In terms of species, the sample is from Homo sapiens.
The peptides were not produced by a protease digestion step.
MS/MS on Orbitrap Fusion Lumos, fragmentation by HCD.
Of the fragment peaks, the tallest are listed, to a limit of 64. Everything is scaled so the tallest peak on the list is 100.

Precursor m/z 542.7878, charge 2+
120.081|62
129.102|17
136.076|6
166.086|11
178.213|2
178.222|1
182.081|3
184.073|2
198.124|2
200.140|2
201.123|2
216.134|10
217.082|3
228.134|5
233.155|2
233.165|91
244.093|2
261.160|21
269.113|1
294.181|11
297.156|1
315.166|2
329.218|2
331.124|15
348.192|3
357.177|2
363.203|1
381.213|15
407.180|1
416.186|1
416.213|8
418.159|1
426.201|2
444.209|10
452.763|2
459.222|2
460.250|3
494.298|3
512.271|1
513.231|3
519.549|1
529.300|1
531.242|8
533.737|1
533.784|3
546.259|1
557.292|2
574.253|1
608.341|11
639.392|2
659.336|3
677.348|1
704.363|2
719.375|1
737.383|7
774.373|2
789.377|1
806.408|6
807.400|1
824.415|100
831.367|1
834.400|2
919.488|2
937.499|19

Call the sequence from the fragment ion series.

From precursor m/z 542.7878 and charge 2+, the neutral mass comes to 1083.561 Da.

With water plus a proton (19.018) as the starting point, the y ladder from the C-terminus reads:
y1 166.086: +147.068 = F
y2 294.181: +128.095 = K
y3 381.213: +87.032 = S
y4 494.298: +113.085 = L/I
y5 608.341: +114.043 = N
y6 737.383: +129.042 = E
y7 824.415: +87.032 = S
y8 937.499: +113.084 = L/I
Spacing between the final y ion and MH+: 147.07 = F

b series read N-terminus first; origin at a proton (1.007):
b2 261.160: +260.153 = a gap consistent with F + L/I
b3 348.192: +87.032 = S
b? 704.363: +356.171 = unidentified residues
b? 919.488: +215.125 = a gap consistent with K + S
Between the last b ion and the whole peptide (MH+ - H2O): 147.07 = F

The peptide in the match is FLSENISKF, at 1083.560 Da by calculation. These steps cannot tell L from I.

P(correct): 99%
Fragment ions: {"immonium F": 120.081, "y1": 166.086, "SK-H2O internal": 198.124, "NI-CO internal": 200.140, "LS internal": 201.123, "SK internal": 216.134, "SE internal": 217.082, "NI internal": 228.134, "a2": 233.165, "EN internal": 244.093, "b2": 261.160, "y2": 294.181, "NIS-H2O internal": 297.156, "NIS internal": 315.166, "ISK internal": 329.218, "SEN internal": 331.124, "b3": 348.192, "ENI internal": 357.177, "y3-H2O": 363.203, "y3": 381.213, "LSEN internal": 444.209, "b4-H2O": 459.222, "b8^2": 460.250, "y4": 494.298, "precursor-H2O^2": 533.784, "b5-NH3": 574.253, "y5": 608.341, "b6": 704.363, "y6-H2O": 719.375, "y6": 737.383, "b7-NH3": 774.373, "y7-H2O": 806.408, "y7": 824.415, "b8": 919.488, "y8": 937.499}